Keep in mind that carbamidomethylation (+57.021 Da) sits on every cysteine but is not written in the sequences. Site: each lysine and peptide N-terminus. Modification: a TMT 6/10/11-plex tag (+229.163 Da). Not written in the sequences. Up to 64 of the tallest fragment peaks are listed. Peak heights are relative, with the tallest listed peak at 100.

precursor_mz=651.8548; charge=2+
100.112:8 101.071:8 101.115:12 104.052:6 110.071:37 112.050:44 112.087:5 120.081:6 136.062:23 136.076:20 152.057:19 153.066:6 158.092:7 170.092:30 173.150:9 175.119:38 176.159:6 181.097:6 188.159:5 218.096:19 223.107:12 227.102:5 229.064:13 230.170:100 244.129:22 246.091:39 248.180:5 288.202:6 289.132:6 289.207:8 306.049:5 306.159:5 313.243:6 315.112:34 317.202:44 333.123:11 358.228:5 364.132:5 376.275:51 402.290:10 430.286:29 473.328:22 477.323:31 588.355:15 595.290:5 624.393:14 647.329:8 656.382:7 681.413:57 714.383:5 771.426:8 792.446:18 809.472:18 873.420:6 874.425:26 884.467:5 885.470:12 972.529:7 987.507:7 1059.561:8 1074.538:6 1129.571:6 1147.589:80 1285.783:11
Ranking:
1. SIPENNIMR (confidence 0.99)
PTMs: only the fixed ones
Molecular formula: C52[13C]4H96N15[15N]O17S
Calculated mass: 1301.6965 Da
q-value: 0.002
From protein: Galanin peptides (GAL, P22466)
Organism: Homo sapiens
Order not shown by the fragments: P3-E4
Peak annotations: 104.05: Imm-M, 112.09: Imm-R-NH3, 158.09: y1-NH3, 175.12: y1, 230.17: tag ion, 289.13: y2-NH3, 289.21: a1, 306.16: y2, 317.20: b1, 402.29: a2, 430.29: b2, 647.33: y5, 656.38: b4, 873.42: y7, 884.47: b6

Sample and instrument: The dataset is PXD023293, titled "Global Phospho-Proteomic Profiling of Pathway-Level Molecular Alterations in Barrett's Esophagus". The sample was taken from Homo sapiens. Sample details: material: esophageal biopsy; multiplexed: Barrett's esophagus, paired adjacent normal and non-Barrett's control biopsies. Digestion enzyme: trypsin. Analysis was carried out on Q Exactive HF-X. The software merged each recognised isotope cluster into one peak at charge 1.